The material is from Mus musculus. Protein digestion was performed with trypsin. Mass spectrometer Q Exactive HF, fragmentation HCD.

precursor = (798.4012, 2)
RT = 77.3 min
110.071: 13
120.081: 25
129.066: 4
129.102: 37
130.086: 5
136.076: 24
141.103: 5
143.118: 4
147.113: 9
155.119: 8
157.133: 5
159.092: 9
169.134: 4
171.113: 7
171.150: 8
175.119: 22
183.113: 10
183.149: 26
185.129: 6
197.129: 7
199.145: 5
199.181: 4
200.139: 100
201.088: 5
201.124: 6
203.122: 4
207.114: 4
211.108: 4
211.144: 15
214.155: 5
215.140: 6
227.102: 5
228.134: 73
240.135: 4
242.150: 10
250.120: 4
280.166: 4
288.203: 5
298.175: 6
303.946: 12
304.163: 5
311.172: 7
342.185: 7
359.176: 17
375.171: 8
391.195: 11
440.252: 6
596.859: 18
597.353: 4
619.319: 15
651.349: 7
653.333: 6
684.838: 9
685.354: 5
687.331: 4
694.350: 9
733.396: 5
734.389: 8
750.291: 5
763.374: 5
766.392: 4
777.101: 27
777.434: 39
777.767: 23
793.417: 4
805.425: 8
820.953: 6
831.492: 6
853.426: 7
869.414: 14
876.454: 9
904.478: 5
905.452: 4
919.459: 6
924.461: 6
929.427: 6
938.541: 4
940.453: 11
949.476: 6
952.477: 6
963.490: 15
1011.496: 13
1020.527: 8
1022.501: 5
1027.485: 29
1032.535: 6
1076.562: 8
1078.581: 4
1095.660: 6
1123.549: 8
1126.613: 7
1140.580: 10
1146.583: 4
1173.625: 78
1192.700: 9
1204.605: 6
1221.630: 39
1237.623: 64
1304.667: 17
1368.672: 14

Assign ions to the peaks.
mz,ion
175.119,y1 +R
304.163,y2 +E
391.195,y3 +S
651.349,y5 +FL
869.414,y7 +AM[+15.9949]
940.453,y8 +A
1027.485,y9 +S
1140.580,y10 +L
1237.623,y11 +P
619.319,y11(2+)
1368.672,y12 +M
684.838,y12(2+)
228.134,b2 +NI
359.176,b3 +M
734.389,y6-CH4SO
805.425,y7-CH4SO
876.454,y8-CH4SO
963.490,y9-CH4SO
1123.549,y10-NH3
1173.625,y11-CH4SO
1304.667,y12-CH4SO
211.108,b2-NH3
200.139,a2
280.166,internal PLS-H2O
298.175,internal PLS
342.185,internal IMP
440.252,internal PLSAA
120.081,imm F

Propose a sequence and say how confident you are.
NIMPLSAAM[+15.9949]FLSER [0.99]

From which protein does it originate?
Ryanodine receptor 1 (Ryr1, E9PZQ0), residues 1572 to 1585.

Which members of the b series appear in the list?
b2 and b3.